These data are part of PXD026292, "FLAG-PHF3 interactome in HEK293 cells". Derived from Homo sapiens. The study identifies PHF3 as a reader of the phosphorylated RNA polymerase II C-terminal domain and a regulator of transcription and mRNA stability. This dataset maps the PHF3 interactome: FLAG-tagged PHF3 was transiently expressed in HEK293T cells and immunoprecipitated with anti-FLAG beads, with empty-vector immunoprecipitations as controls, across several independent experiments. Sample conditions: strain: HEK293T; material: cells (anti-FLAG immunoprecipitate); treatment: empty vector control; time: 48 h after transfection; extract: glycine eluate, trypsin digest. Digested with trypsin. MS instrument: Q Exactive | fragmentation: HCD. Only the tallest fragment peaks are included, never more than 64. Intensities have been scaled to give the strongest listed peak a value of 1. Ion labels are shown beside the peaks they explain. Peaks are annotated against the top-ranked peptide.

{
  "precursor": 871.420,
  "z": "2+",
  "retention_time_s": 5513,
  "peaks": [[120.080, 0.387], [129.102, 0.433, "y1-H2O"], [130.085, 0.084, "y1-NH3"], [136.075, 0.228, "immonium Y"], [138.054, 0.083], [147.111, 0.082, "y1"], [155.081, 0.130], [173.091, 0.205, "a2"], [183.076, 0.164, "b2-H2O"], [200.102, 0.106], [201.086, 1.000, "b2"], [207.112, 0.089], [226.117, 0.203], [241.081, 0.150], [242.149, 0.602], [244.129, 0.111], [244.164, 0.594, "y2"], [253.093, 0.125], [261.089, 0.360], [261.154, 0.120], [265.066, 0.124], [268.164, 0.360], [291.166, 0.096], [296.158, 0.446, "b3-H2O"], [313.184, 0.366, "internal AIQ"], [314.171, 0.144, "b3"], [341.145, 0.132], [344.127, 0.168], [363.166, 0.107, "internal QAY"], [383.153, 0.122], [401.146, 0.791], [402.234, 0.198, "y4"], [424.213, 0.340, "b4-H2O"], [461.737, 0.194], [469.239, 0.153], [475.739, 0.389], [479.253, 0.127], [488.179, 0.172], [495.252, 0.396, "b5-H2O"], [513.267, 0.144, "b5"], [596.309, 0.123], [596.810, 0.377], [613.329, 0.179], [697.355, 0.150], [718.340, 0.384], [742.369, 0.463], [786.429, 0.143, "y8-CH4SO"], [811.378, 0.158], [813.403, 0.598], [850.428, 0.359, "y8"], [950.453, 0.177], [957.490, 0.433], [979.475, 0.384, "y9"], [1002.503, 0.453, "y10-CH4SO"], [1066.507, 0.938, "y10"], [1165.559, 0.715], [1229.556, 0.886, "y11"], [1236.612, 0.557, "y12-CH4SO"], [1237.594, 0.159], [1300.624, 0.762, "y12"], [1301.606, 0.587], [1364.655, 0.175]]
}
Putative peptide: EAIQAYSESLM[Oxidation]TSAPK
Chance of being right: 0.99
Chemical formula: C74H120N18O28S | Theoretical neutral mass: 1740.8240 Da | Cleavages seen: 10 of 15 | Observed mass: 1740.825 Da